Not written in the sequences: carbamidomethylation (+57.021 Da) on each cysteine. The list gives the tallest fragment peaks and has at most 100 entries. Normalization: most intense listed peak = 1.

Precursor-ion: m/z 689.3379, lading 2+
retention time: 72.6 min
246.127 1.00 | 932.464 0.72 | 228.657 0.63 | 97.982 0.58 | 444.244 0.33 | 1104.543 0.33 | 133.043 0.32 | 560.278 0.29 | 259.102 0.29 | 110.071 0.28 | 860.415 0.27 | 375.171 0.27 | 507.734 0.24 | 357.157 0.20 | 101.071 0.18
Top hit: CITAPGSSLASGEK
How sure: about even
Assigned peaks: 133.043 -> a1 | 246.127 -> a2 | 357.157 -> b3-H2O | 375.171 -> b3 | 932.464 -> y10 | 1104.543 -> y12

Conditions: In terms of species, the sample is from Caenorhabditis elegans. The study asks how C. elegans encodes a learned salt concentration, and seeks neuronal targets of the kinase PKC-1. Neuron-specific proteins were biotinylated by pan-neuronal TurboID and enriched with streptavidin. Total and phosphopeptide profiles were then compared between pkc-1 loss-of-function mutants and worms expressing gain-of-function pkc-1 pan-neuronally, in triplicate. Peptides were produced with trypsin as the protease. MS instrument: Q Exactive HF | fragmentation: HCD.